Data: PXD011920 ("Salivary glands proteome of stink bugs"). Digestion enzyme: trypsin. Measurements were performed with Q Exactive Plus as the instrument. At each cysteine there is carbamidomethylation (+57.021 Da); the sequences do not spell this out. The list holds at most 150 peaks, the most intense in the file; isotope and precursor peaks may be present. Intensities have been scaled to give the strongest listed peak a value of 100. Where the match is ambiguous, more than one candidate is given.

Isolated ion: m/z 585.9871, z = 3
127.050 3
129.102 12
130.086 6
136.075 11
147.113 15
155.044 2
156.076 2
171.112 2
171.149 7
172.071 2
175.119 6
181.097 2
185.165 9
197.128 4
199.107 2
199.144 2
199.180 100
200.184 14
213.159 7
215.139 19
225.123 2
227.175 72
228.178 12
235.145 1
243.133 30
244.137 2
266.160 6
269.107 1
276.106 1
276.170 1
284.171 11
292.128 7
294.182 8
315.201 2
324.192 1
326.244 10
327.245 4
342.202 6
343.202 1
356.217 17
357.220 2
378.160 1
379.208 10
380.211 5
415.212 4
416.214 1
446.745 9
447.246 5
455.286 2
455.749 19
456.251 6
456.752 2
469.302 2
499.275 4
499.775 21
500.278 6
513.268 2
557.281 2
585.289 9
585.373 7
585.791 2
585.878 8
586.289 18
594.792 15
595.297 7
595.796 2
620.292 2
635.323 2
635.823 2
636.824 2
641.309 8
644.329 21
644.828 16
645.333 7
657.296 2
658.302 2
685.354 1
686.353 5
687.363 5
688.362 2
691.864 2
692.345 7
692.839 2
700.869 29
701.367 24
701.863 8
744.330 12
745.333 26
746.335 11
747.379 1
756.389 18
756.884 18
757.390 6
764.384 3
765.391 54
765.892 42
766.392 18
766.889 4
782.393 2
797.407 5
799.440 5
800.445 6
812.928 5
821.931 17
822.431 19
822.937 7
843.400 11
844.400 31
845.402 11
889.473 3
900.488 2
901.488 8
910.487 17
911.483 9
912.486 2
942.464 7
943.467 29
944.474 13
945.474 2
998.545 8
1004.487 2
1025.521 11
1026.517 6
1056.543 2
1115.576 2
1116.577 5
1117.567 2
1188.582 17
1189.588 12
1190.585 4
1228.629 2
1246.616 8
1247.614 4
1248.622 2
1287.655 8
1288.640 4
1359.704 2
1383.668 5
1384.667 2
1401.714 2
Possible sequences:
* ILELVYDIRPEMHK - 99%
PTMs: none
Molecular formula: C80H130N20O22S
Calculated monoisotopic mass: 1754.9389 Da
Mass error: +0.3 ppm
Explained intensity: 66%
Cleavages seen: 12 of 13
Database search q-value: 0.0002
Assignments:
mz,ion
199.180,a2
227.175,b2
765.391,y12++
765.892,y12++ iso1
243.133,internal LE
700.869,y11++
701.367,y11++ iso1
644.329,y10++
455.749,y7++
822.431,y13++ iso1
215.139,internal LE-CO
756.884,y12-NH3++
756.389,y12-H2O++
766.392,y12++ iso2
821.931,y13++
356.217,b3
910.487,y7
1188.582,y9
644.828,y10++ iso1
594.792,y9++
147.113,y1
200.184,a2 iso1
1189.588,y9 iso1
228.178,b2 iso1
129.102,y1-H2O
1025.521,y8
284.171,y2
136.075,immonium Y
446.745,y7-H2O++
185.165,internal LV-CO
911.483,y7 iso1
701.863,y11++ iso2
641.309,y5
1287.655,y10
645.333,y10++ iso2
595.297,y9++ iso1
213.159,internal LV
822.937,y13++ iso2
130.086,y1-NH3
456.251,y7++ iso1
342.202,internal ELV
1026.517,y8 iso1
757.390,y12-NH3++ iso1
266.160,y2-H2O
812.928,y13-H2O++
797.407,y6
447.246,y7-H2O++ iso1
415.212,y3
766.889,y12++ iso3
1190.585,y9 iso2
595.796,y9++ iso2
357.220,b3 iso1
455.286,internal LELV
513.268,y8++
691.864,y11-H2O++
635.823,y10-NH3++
635.323,y10-H2O++
225.123,internal LE-H2O
244.137,internal LE iso1
456.752,y7++ iso2
912.486,y7 iso2
469.302,b4
416.214,y3 iso1
269.107,internal MH
343.202,internal ELV iso1
324.192,internal ELV-H2O
Probably co-isolated: LLVVSYDGFR (2+, m/z 584.82): y1 175.119, b3 326.244, y3 379.208, y5 657.296, y6 744.330, y7 843.400, y8 942.464